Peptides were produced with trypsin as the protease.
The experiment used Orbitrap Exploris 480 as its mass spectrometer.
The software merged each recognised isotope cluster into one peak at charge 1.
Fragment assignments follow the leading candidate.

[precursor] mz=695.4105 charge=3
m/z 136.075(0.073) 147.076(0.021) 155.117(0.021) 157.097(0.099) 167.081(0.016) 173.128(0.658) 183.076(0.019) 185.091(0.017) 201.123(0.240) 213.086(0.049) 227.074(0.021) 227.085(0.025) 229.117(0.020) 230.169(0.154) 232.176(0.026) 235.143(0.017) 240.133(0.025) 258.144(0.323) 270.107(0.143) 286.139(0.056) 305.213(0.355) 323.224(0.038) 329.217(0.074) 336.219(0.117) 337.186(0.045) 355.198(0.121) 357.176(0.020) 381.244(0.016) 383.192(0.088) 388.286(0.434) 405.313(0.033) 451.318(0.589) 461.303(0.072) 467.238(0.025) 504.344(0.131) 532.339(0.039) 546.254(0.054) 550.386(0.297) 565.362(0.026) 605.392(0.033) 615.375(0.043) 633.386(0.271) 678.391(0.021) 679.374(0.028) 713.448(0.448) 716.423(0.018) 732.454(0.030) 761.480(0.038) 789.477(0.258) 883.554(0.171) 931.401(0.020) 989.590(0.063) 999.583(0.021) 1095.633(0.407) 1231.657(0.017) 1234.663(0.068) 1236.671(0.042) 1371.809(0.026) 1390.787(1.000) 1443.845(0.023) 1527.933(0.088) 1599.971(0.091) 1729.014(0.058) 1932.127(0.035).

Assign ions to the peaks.
y1 451.318 | y2 550.386 | y3 713.448 | y5 883.554 | y7 1095.633 | y8 1527.933 | b2 201.123 | b3 258.144 | b7 989.590 | b3-H2O 240.133 | a2 173.128 | internal VG 157.097 | internal PD-CO 185.091 | internal PD 213.086 | internal VE 229.117 | internal PDG 270.107 | internal GVE 286.139 | internal GVEA 357.176 | internal PDGI 383.192 | internal AK[+304.2071] 504.344 | internal PDGIY 546.254 | internal EAK[+304.2071]-H2O 615.375 | internal EAK[+304.2071] 633.386 | internal AK[+304.2071]PD 716.423 | internal VEAK[+304.2071] 732.454 | imm Y 136.075 | tag ion 305.213

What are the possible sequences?
TVGVEAK[+304.2071]PDGIYVK[+304.2071] (0.99)

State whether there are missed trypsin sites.
No missed cleavages.

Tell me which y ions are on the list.
y1, y2, y3, y5, y7 and y8.